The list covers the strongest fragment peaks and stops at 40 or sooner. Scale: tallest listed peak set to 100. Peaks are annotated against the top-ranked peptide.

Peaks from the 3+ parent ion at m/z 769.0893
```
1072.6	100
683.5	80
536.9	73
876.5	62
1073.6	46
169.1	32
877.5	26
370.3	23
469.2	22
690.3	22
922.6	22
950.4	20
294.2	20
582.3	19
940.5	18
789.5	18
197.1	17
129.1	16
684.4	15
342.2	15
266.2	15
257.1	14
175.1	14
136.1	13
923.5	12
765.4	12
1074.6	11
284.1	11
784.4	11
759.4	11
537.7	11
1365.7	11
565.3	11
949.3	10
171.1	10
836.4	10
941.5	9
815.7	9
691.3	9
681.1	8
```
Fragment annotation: [(129.1, "b3++"), (175.1, "y1"), (257.1, "b3"), (370.3, "b4"), (469.2, "b5"), (536.9, "y10++"), (565.3, "b6-NH3"), (582.3, "b6"), (683.5, "y13++"), (690.3, "y6"), (691.3, "y6 13C"), (759.4, "b15++"), (789.5, "y7"), (876.5, "y8"), (877.5, "y8 13C"), (922.6, "b9-H2O"), (940.5, "b9"), (941.5, "b9 13C"), (1072.6, "y10"), (1073.6, "y10 13C"), (1365.7, "y13")]
ID: AANIVIQTEPPVPVSVNSNVTR
Assignment confidence: 0.90
Chemical formula: C100H169N29O33; Calculated mass: 2304.2438 Da; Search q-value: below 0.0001; Neutral mass: 2304.246 Da; Residues the ladder does not order: A1-N3, Q7-E9, P10-V12, P13-V14, N17-T21

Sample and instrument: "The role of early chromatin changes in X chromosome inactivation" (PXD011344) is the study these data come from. Sample source (organism): Mus musculus. Recorded for this sample: strain: TX1072 female embryonic stem cell line or derived clone; material: embryonic stem cell nuclear extract; extract: anti-FLAG immunoprecipitation, on-bead digest. Proteins were proteolysed with trypsin. Instrument = Orbitrap Fusion; fragmentation = HCD. Fragment m/z values are accurate only to about 0.5.